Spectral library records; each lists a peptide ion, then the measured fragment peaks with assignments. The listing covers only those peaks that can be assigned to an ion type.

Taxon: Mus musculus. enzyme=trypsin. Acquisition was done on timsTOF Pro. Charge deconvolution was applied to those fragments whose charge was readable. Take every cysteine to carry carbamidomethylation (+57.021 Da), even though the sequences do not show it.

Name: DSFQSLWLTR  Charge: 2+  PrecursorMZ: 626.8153
363.16	9	int. SFQ
372.22	8	y_3-NH3
443.25	21	y_7-H2O++
565.22	7	b_5
688.41	24	y_5
775.44	65	y_6
886.48	17	y_7-NH3
903.50	100	y_7
1050.57	8	y_8
1137.59	6	y_9
Probability correct: 0.99

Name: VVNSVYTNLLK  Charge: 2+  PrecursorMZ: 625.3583
313.19	13	b_3
481.28	12	b_5-H2O
492.24	26	int. YTNL
588.36	14	y_5
616.35	9	precursor-H2O++
751.43	100	y_6
850.50	17	y_7
937.53	49	y_8
1033.56	8	y_9-H2O
1034.55	13	y_9-NH3
1051.58	56	y_9
Probability correct: 0.99